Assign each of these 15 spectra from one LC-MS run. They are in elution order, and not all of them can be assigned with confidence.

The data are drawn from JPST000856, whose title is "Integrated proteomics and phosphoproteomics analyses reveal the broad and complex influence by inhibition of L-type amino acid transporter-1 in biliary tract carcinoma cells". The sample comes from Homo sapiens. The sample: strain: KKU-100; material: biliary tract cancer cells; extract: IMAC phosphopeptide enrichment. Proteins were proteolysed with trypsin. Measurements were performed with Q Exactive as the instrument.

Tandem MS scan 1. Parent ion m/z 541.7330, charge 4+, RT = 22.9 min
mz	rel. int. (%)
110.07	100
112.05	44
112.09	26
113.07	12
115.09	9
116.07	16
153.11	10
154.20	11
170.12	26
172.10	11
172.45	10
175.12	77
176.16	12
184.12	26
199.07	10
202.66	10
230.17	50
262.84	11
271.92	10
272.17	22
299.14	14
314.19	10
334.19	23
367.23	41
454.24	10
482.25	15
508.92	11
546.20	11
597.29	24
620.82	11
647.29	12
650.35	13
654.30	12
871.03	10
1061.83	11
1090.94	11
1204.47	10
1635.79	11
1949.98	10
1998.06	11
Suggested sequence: (tmt)-HDDGT(ph)QSDSEN(deam)AGAHRR via the M+1 peak (0.45); alternatively (tmt)-HDDGTQS(ph)DSENAGAHRR via the M+2 peak (0.10); alternatively (tmt)-HDDGTQSDS(ph)ENAGAHRR via the M+2 peak (0.10)
Assignments (top candidate): 175.12 is y1; 334.19 is y6++; 367.23 is b1; 184.12 is b1++; 482.25 is b2; 597.29 is b3; 299.14 is b3++; 654.30 is b4; 314.19 is y2-NH3; 650.35 is y6-NH3; 110.07 is immonium H; 112.09 is immonium R-NH3; 230.17 is tag ion

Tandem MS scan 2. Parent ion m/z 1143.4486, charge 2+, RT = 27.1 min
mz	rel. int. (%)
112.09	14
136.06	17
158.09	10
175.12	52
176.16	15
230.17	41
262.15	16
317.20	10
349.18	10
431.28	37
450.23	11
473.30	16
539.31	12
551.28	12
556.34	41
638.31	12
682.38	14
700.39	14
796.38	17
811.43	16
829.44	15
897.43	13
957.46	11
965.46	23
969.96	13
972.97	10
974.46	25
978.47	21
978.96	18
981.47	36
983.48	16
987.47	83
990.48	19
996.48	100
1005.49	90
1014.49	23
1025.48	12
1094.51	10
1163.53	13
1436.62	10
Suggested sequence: (tmt)-SRTGS(ph)ES(ph)S(ph)QTGTSTTSSR (0.35); alternatively (tmt)-SRT(ph)GSES(ph)S(ph)QTGTSTTSSR (0.20)
Assignments (top candidate): 175.12 is y1; 262.15 is y2; 349.18 is y3; 450.23 is y4; 551.28 is y5; 638.31 is y6; 796.38 is y8; 897.43 is y9; 1025.48 is y10; 317.20 is b1; 473.30 is b2; 158.09 is y1-NH3; 1094.51 is y11-H3PO4; 556.34 is b3-H2O; 700.39 is b5-H3PO4; 829.44 is b6-H3PO4; 112.09 is immonium R-NH3; 230.17 is tag ion

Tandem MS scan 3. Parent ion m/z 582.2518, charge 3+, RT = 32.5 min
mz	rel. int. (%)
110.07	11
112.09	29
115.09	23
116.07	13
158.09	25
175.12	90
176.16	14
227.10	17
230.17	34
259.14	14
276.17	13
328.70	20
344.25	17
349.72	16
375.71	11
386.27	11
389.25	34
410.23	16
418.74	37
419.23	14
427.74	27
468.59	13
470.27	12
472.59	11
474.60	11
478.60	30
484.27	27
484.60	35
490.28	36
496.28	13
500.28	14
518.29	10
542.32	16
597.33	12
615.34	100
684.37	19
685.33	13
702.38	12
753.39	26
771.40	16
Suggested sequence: (tmt)-RS(ph)SRS(ph)S(ph)PELTR (0.25); alternatively (tmt)-RS(ph)S(ph)RS(ph)SPELTR (0.20); alternatively (tmt)-RSS(ph)RS(ph)S(ph)PELTR (0.20); alternatively (tmt)-RS(ph)S(ph)RSS(ph)PELTR (0.20)
Source protein: Serine/arginine repetitive matrix protein 2 (SRRM2, Q9UQ35) | Residues: 1689-1699 | Taxon: Homo sapiens
Assignments (top candidate): 175.12 is y1; 276.17 is y2; 389.25 is y3; 518.29 is y4; 615.34 is y5; 386.27 is b1; 158.09 is y1-NH3; 259.14 is y2-NH3; 500.28 is y4-H2O; 597.33 is y5-H2O; 684.37 is y6-H3PO4; 349.72 is b4-H3PO4++; 227.10 is int. PE; 112.09 is immonium R-NH3; 230.17 is tag ion

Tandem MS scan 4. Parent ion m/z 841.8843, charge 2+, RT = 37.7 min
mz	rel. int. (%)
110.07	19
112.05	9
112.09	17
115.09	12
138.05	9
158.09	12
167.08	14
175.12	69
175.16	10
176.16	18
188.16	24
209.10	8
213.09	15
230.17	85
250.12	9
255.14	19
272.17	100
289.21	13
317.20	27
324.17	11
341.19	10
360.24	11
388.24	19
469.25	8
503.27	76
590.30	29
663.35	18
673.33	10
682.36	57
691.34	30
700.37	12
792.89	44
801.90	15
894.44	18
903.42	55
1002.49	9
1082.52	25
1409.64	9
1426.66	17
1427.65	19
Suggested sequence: (tmt)-SADSTPDVNQS(ph)PR (0.99)
PTMs: a TMT 6/10/11-plex tag on the N-terminus and phosphorylation on S11 | Elemental formula: C62[13C]4H109N19[15N]O29P | Explained intensity: 78% | Bond coverage: 9 of 12 | Source protein: MAP kinase-activating death domain protein (MADD, Q8WXG6) | Residues: 146-158 | Taxon: Homo sapiens | Termini: one end was not made by the enzyme
Assignments: 175.12 is y1; 272.17 is y2; 317.20 is b1; 388.24 is b2; 503.27 is b3; 590.30 is b4; 691.34 is b5; 903.42 is b7; 1002.49 is b8; 158.09 is y1-NH3; 255.14 is y2-NH3; 341.19 is y3-H3PO4; 469.25 is y4-H3PO4; 682.36 is y6-H3PO4; 894.44 is y8-H3PO4; 1082.52 is y10-H3PO4; 673.33 is b5-H2O; 289.21 is a1; 360.24 is a2; 663.35 is a5; 792.89 is parent-H3PO4++; 213.09 is int. PD; 112.09 is immonium R-NH3; 230.17 is tag ion

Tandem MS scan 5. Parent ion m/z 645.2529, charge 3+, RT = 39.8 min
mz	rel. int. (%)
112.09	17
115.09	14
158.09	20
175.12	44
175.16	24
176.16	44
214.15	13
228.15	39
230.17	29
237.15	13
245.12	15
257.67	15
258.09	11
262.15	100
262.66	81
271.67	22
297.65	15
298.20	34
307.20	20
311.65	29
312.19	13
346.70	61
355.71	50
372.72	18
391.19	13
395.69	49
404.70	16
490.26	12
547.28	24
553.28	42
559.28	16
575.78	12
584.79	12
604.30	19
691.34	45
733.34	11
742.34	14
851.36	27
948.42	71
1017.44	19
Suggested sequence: (tmt)-S(ph)RS(ph)VS(ph)PC(cam)SNVESR (0.98)
PTMs: a TMT 6/10/11-plex tag on the N-terminus, phosphorylation on S1, phosphorylation on S3, phosphorylation on S5 and carbamidomethylation on C7 | Elemental formula: C64[13C]4H120N22[15N]O34P3S | Explained intensity: 45% | Bond coverage: 8 of 12 | Source protein: Serine/arginine repetitive matrix protein 2 (SRRM2, Q9UQ35) | Residues: 950-962 | Taxon: Homo sapiens
Assignments: 175.12 is y1; 262.15 is y2; 391.19 is y3; 490.26 is y4; 604.30 is y5; 691.34 is y6; 851.36 is y7; 948.42 is y8; 158.09 is y1-NH3; 245.12 is y2-NH3; 1017.44 is y9-H3PO4; 228.15 is b2-H3PO4++; 311.65 is b3-H3PO4++; 258.09 is int. PC(cam); 112.09 is immonium R-NH3; 230.17 is tag ion

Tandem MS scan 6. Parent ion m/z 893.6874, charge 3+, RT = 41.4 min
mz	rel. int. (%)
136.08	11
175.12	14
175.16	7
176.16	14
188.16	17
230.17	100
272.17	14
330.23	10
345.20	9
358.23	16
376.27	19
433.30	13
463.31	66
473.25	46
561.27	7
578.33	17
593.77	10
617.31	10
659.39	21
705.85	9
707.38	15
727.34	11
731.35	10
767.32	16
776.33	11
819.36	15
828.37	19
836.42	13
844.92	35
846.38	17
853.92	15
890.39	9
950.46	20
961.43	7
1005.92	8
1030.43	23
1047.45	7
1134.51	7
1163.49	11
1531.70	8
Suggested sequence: (tmt)-QN(deam)GS(ph)NDSDRY(ph)SDNEEDSK(tmt) (0.90)
PTMs: a TMT 6/10/11-plex tag on the N-terminus, deamidation on N2, phosphorylation on S4, phosphorylation on Y10 and a TMT 6/10/11-plex tag on K18 | Elemental formula: C94[13C]8H159N27[15N]2O51P2 | Explained intensity: 59% | Bond coverage: 9 of 17 | Source protein: Lamina-associated polypeptide 2, isoforms beta/gamma (TMPO, P42167) | Residues: 174-191 | Taxon: Homo sapiens
Assignments: 376.27 is y1; 463.31 is y2; 578.33 is y3; 707.38 is y4; 836.42 is y5; 950.46 is y6; 776.33 is y10++; 358.23 is b1; 473.25 is b2; 1134.51 is y8-H2O; 767.32 is y10-H2O++; 828.37 is b6-H3PO4; 1030.43 is b8-H3PO4; 593.77 is b9-H3PO4++; 330.23 is a1; 136.08 is immonium Y; 230.17 is tag ion

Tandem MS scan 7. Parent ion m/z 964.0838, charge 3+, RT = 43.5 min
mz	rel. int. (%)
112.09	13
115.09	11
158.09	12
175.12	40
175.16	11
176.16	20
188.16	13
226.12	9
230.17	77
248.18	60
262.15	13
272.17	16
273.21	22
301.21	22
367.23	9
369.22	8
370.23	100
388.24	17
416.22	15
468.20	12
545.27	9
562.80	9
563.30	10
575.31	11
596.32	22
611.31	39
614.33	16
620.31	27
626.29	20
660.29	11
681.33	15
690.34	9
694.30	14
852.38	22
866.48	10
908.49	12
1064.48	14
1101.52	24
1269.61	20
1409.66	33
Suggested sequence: (tmt)-AS(ph)PEPQRENASPAPGTT(ph)AEEAM(ox)SR via the M+1 peak (0.15); alternatively (tmt)-AS(ph)PEPQRENAS(ph)PAPGTTAEEAM(ox)SR via the M+1 peak (0.10); alternatively (tmt)-AS(ph)PEPQRENASPAPGT(ph)TAEEAM(ox)SR via the M+1 peak (0.10); alternatively (tmt)-ASPEPQREN(deam)AS(ph)PAPGT(ph)TAEEAM(ox)SR (0.10)
Assignments (top candidate): 175.12 is y1; 262.15 is y2; 301.21 is b1; 468.20 is b2; 694.30 is b4; 158.09 is y1-NH3; 416.22 is y4-CH4SO; 545.27 is y5-CH4SO; 370.23 is b2-H3PO4; 596.32 is b4-H3PO4; 273.21 is a1; 226.12 is int. APG; 112.09 is immonium R-NH3; 230.17 is tag ion

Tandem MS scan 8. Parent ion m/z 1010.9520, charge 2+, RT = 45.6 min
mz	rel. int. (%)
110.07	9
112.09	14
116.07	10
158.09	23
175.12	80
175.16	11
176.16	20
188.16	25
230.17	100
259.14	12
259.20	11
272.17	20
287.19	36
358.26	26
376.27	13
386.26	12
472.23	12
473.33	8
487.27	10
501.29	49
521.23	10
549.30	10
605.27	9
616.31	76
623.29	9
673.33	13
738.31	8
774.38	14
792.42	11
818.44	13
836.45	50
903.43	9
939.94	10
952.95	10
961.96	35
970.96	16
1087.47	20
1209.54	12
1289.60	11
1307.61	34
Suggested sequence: (tmt)-GVDDGTES(ph)DTSVTATTR (0.90); alternatively (tmt)-GVDDGTESDTS(ph)VTATTR (0.05)
PTMs: a TMT 6/10/11-plex tag on the N-terminus and phosphorylation on S8 | Elemental formula: C74[13C]4H131N21[15N]O38P | Explained intensity: 72% | Bond coverage: 10 of 16 | Source protein: Histone-lysine N-methyltransferase 2A (KMT2A, Q03164) | Residues: 2719-2735 | Taxon: Homo sapiens | Termini: one end was not made by the enzyme
Assignments (top candidate): 175.12 is y1; 549.30 is y5; 836.45 is y8; 287.19 is b1; 386.26 is b2; 501.29 is b3; 616.31 is b4; 673.33 is b5; 774.38 is b6; 903.43 is b7; 158.09 is y1-NH3; 259.14 is y2-NH3; 818.44 is y8-H2O; 1307.61 is y13-H3PO4; 1087.47 is b9-H3PO4; 259.20 is a1; 358.26 is a2; 961.96 is parent-H3PO4++; 112.09 is immonium R-NH3; 230.17 is tag ion

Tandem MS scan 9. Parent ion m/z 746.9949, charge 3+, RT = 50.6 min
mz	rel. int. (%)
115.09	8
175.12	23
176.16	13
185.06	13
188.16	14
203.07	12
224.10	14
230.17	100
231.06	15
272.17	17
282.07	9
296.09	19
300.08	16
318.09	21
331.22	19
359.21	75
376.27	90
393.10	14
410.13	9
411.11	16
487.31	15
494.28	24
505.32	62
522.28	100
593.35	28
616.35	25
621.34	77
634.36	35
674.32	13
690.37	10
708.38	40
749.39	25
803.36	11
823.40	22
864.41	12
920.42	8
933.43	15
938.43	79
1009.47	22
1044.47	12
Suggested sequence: (tmt)-EYVSNDAAQS(ph)DDEEK(tmt) via the M+1 peak (0.80); alternatively (tmt)-EYVS(ph)N(deam)DAAQSDDEEK(tmt) (0.20)
Source protein: WD repeat-containing protein 44 (WDR44, Q5JSH3) | Residues: 394-408 | Taxon: Homo sapiens
Assignments (top candidate): 376.27 is y1; 505.32 is y2; 634.36 is y3; 749.39 is y4; 864.41 is y5; 359.21 is b1; 522.28 is b2; 621.34 is b3; 708.38 is b4; 487.31 is y2-H2O; 616.35 is y3-H2O; 933.43 is y6-H3PO4; 690.37 is b4-H2O; 920.42 is b6-NH3; 331.22 is a1; 494.28 is a2; 593.35 is a3; 203.07 is int. DD-CO; 231.06 is int. DD; 230.17 is tag ion

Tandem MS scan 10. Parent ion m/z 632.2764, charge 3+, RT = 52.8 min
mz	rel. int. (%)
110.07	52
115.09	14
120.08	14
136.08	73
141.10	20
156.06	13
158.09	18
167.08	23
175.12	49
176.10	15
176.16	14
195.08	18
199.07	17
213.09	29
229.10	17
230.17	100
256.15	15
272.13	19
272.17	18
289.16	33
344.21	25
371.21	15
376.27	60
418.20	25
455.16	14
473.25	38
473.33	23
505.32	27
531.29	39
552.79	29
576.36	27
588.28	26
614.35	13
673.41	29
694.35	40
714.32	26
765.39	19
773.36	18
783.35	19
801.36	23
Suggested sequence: (tmt)-NEDS(ph)GSETAYLENR via the M+1 peak (0.70); alternatively (tmt)-NEDSGSET(ph)AYLENR via the M+1 peak (0.15); alternatively (tmt)-NEDSGS(ph)ETAYLENR via the M+1 peak (0.15)
Source protein: Coiled-coil domain-containing protein 14 (CCDC14, Q49A88) | Residues: 121-134 | Taxon: Homo sapiens
Assignments (top candidate): 175.12 is y1; 289.16 is y2; 418.20 is y3; 531.29 is y4; 694.35 is y5; 765.39 is y6; 344.21 is b1; 473.25 is b2; 588.28 is b3; 158.09 is y1-NH3; 272.13 is y2-NH3; 714.32 is b5-H3PO4; 801.36 is b6-H3PO4; 136.08 is immonium Y; 230.17 is tag ion

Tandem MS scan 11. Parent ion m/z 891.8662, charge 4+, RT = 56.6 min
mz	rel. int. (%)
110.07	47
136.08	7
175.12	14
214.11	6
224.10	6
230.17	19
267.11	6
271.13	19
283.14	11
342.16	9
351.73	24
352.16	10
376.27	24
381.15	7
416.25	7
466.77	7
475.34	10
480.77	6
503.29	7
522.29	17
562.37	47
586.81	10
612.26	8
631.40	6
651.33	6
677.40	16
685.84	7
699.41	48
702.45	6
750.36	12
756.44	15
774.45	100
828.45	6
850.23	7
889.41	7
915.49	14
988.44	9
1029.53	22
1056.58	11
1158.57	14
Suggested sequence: (tmt)-K(tmt)DEET(ph)EESEY(ph)DS(ph)EHENSEPVTNIR (0.45); alternatively (tmt)-K(tmt)DEET(ph)EES(ph)EYDS(ph)EHENSEPVTNIR (0.35); alternatively (tmt)-K(tmt)DEET(ph)EES(ph)EY(ph)DSEHENSEPVTNIR (0.20)
Source protein: Pericentriolar material 1 protein (PCM1, Q15154) | Residues: 526-549 | Taxon: Homo sapiens
Assignments (top candidate): 175.12 is y1; 503.29 is y4; 699.41 is y6; 828.45 is y7; 915.49 is y8; 1029.53 is y9; 1158.57 is y10; 702.45 is b2; 351.73 is b2++; 416.25 is b3++; 480.77 is b4++; 522.29 is b5-H3PO4++; 586.81 is b6-H3PO4++; 651.33 is b7-H3PO4++; 267.11 is int. EH; 381.15 is int. HEN; 110.07 is immonium H; 136.08 is immonium Y; 230.17 is tag ion

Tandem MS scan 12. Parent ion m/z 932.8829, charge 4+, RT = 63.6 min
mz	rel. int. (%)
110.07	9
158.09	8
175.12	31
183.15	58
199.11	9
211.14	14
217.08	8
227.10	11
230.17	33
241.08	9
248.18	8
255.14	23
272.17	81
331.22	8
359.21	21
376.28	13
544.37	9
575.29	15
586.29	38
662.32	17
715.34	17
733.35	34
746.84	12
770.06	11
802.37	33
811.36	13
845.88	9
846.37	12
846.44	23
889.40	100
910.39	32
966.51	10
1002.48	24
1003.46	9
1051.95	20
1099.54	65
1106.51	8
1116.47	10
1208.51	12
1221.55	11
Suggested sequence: (tmt)-ESESALMEDRDES(ph)EVSDEGGS(ph)PISSEGQEPR via the M+1 peak (0.80); alternatively (tmt)-ESESALMEDRDES(ph)EVS(ph)DEGGSPISSEGQEPR via the M+1 peak (0.10)
Source protein: Cyclin-G-associated kinase (GAK, O14976) | Residues: 814-844 | Taxon: Homo sapiens
Assignments (top candidate): 175.12 is y1; 272.17 is y2; 586.29 is y5; 715.34 is y6; 802.37 is y7; 889.40 is y8; 1002.48 is y9; 1099.54 is y10; 359.21 is b1; 575.29 is b3; 662.32 is b4; 733.35 is b5; 846.44 is b6; 1106.51 is b8; 1221.55 is b9; 746.84 is b11++; 811.36 is b12++; 158.09 is y1-NH3; 255.14 is y2-NH3; 845.88 is b13-H3PO4++; 910.39 is b14-H3PO4++; 331.22 is a1; 183.15 is int. PI-CO; 199.11 is int. EP-CO; 211.14 is int. PI; 217.08 is int. SE; 227.10 is int. EP; 230.17 is tag ion; 846.37 is b13-H3PO4++ iso1

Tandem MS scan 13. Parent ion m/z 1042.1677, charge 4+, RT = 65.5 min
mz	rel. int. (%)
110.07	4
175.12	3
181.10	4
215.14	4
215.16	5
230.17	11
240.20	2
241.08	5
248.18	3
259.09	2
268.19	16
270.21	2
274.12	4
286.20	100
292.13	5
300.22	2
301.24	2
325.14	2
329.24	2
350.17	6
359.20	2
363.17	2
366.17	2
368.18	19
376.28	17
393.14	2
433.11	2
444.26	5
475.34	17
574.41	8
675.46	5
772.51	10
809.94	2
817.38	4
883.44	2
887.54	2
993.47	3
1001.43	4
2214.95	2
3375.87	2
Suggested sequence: (tmt)-VDEEDS(ph)DEESHHDEM(ox)S(ph)EQEEELEDDPTVVK(tmt) via the M+1 peak (0.40); alternatively (tmt)-VDEEDS(ph)DEES(ph)HHDEM(ox)SEQEEELEDDPTVVK(tmt) via the M+1 peak (0.35); alternatively (tmt)-VDEEDSDEES(ph)HHDEM(ox)S(ph)EQEEELEDDPTVVK(tmt) via the M+1 peak (0.10)
Source protein: Mitochondrial transcription rescue factor 1 (MTRES1, Q9P0P8) | Residues: 101-130 | Taxon: Homo sapiens
Assignments (top candidate): 376.28 is y1; 475.34 is y2; 574.41 is y3; 675.46 is y4; 772.51 is y5; 887.54 is y6; 329.24 is b1; 444.26 is b2; 817.38 is b5; 1001.43 is b7-H3PO4; 301.24 is a1; 110.07 is immonium H; 230.17 is tag ion

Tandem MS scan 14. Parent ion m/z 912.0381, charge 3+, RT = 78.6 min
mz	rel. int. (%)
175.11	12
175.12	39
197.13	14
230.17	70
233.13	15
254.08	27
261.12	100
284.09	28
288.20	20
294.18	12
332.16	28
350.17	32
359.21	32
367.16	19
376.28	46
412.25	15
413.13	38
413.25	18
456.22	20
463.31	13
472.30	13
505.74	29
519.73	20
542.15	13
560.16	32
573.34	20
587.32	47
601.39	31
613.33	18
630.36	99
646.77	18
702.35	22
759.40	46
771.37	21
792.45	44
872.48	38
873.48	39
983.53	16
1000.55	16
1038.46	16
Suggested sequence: (tmt)-ELDDS(ph)SS(ph)ESS(ph)DLQLEGPSTLR (0.15); alternatively (tmt)-ELDDS(ph)S(ph)SESS(ph)DLQLEGPSTLR (0.15); alternatively (tmt)-ELDDS(ph)SS(ph)ES(ph)SDLQLEGPSTLR (0.10); alternatively (tmt)-ELDDS(ph)SSES(ph)S(ph)DLQLEGPSTLR (0.10)
Assignments (top candidate): 175.12 is y1; 288.20 is y2; 573.34 is y5; 630.36 is y6; 759.40 is y7; 872.48 is y8; 1000.55 is y9; 359.21 is b1; 472.30 is b2; 587.32 is b3; 702.35 is b4; 613.33 is y6-NH3; 771.37 is b5-H3PO4; 230.17 is tag ion; 873.48 is y8 iso1

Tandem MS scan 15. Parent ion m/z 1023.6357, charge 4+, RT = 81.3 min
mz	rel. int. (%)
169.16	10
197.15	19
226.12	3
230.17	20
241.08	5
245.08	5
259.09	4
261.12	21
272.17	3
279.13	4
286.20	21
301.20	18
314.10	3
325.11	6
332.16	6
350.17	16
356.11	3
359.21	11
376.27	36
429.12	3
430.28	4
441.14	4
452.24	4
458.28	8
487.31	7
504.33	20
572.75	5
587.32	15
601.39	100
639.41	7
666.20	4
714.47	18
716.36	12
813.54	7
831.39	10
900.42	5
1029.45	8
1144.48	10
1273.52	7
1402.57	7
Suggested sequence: (tmt)-EVEEDS(ph)EDEEMS(ph)EDEEDDS(ph)S(ph)GEEVVIPQK(tmt) (0.98)
PTMs: a TMT 6/10/11-plex tag on the N-terminus, phosphorylation on S6, phosphorylation on S12, phosphorylation on S19, phosphorylation on S20 and a TMT 6/10/11-plex tag on K29 | Elemental formula: C147[13C]8H245N33[15N]2O83P4S | Explained intensity: 71% | Bond coverage: 10 of 28 | Source protein: Nucleolin (NCL, P19338) | Residues: 23-51 | Taxon: Homo sapiens
Assignments: 376.27 is y1; 504.33 is y2; 601.39 is y3; 301.20 is y3++; 714.47 is y4; 813.54 is y5; 359.21 is b1; 458.28 is b2; 587.32 is b3; 716.36 is b4; 831.39 is b5; 487.31 is y2-NH3; 900.42 is b6-H3PO4; 1029.45 is b7-H3PO4; 1144.48 is b8-H3PO4; 1273.52 is b9-H3PO4; 1402.57 is b10-H3PO4; 430.28 is a2; 226.12 is int. PQ; 241.08 is int. EE-H2O; 245.08 is int. ED; 259.09 is int. EE; 230.17 is tag ion